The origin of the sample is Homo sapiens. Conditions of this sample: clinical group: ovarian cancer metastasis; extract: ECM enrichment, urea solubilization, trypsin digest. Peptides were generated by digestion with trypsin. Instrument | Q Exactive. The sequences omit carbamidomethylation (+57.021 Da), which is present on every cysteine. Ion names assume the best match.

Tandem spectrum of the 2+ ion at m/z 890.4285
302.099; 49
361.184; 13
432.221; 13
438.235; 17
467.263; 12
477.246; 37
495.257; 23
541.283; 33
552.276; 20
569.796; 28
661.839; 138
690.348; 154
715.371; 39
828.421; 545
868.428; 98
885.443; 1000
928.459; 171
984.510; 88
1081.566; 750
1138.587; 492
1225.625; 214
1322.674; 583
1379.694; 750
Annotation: b3 302.099, y3 361.184, y4 432.221, int PSGPV 438.235, int PSGPVG 495.257, y11(2+) 541.283, y12(2+) 569.796, y14(2+) 661.839, y15(2+) 690.348, y7 715.371, y8 828.421, y9 885.443, y10 984.510, y11 1081.566, y12 1138.587, y13 1225.625, y14 1322.674, y15 1379.694
Putative peptide: DGEVGPSGPVGP[+15.9949]P[+15.9949]GLAGER
Reliability: 0.75
Measured neutral mass: 1778.842 Da